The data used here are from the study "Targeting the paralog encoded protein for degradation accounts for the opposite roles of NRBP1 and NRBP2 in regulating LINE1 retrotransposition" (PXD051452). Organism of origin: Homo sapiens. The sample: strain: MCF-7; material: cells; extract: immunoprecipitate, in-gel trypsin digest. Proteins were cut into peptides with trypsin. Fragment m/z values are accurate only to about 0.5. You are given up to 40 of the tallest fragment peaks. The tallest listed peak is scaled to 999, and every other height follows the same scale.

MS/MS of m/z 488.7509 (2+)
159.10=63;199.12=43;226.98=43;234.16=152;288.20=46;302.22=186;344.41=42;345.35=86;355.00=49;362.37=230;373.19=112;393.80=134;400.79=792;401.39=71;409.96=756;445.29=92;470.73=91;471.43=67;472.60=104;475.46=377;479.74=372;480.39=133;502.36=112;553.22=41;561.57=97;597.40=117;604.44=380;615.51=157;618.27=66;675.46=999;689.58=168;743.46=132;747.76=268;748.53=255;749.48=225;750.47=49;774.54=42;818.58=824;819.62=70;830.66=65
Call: SAE(me)AELQSK
ID confidence: 0.90
Molecular formula: C40H69N11O17; Monoisotopic mass: 975.4873 Da; Error: -0.0 ppm; Cleavages seen: 8 of 8; Protein match: Plectin (PLEC, Q15149); Measured neutral mass: 975.487 Da; Order not shown by the fragments: none
Annotated peaks: 234.16 y2 +SK | 362.37 y3 +Q | 475.46 y4 +L | 604.44 y5 +E | 675.46 y6 +A | 818.58 y7 +E(me) | 409.96 y7++ | 445.29 y8++ +A | 159.10 b2 +SA | 302.22 b3 +E(me) | 373.19 b4 +A | 502.36 b5 +E | 615.51 b6 +L | 743.46 b7 +Q | 830.66 b8 +S | 344.41 y3-H2O | 597.40 b6-H2O | 345.35 y3-NH3 or a4 | 479.74 prec-H2O++ | 819.62 y7 iso1